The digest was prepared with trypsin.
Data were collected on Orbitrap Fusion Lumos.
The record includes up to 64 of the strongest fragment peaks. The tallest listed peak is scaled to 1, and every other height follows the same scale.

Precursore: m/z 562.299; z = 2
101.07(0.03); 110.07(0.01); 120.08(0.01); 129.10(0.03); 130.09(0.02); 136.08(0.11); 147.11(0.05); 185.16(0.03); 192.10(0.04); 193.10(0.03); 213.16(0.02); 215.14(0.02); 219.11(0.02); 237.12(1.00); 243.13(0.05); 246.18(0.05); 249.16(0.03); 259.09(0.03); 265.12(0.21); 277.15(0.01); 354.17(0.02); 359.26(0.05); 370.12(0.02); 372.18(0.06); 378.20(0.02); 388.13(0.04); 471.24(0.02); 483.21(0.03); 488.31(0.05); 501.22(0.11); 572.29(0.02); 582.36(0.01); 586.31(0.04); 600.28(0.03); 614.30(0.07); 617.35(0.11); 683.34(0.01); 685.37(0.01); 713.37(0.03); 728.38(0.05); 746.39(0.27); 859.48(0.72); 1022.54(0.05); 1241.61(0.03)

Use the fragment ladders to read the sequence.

Taking the precursor at m/z 562.299 with its charge of 2+, we get a neutral mass of 1122.583 Da.

Start at 19.018 (water plus a proton) and follow the y series from the C-terminus:
y1 147.11: +128.09 = K
y2 246.18: +99.07 = V
y3 359.26: +113.08 = L/I
y4 488.31: +129.05 = E
y5 617.35: +129.04 = E
y6 746.39: +129.04 = E
y7 859.48: +113.09 = L/I
y8 1022.54: +163.06 = Y
From the last y ion to the intact peptide (MH+): 101.05 = T

b series, read from the N-terminus, beginning at a proton (1.007):
b2 265.12: +264.11 = a gap, perhaps T + Y
b3 378.20: +113.08 = L/I

The peptide assignment is TYLEEELVK, for which the calculated mass is 1122.581 Da. Telling L from I takes more than these masses.

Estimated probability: 99%
Fragment matches: 237.12 is a2; 859.48 is y7; 746.39 is y6; 265.12 is b2; 617.35 is y5; 501.22 is internal-LEEE; 136.08 is imm(Y); 372.18 is internal-LEE; 488.31 is y4; 246.18 is y2; 243.13 is internal-LE; 1022.54 is y8; 147.11 is y1; 359.26 is y3; 728.38 is y6-H2O; 388.13 is internal-EEE; 129.10 is y1-H2O; 185.16 is internal-LV-CO; 249.16 is internal-YL-CO; 259.09 is internal-EE; 130.09 is y1-NH3; 370.12 is internal-EEE-H2O; 215.14 is internal-LE-CO; 213.16 is internal-LV; 378.20 is b3; 354.17 is internal-LEE-H2O; 471.24 is internal-EELV; 277.15 is internal-YL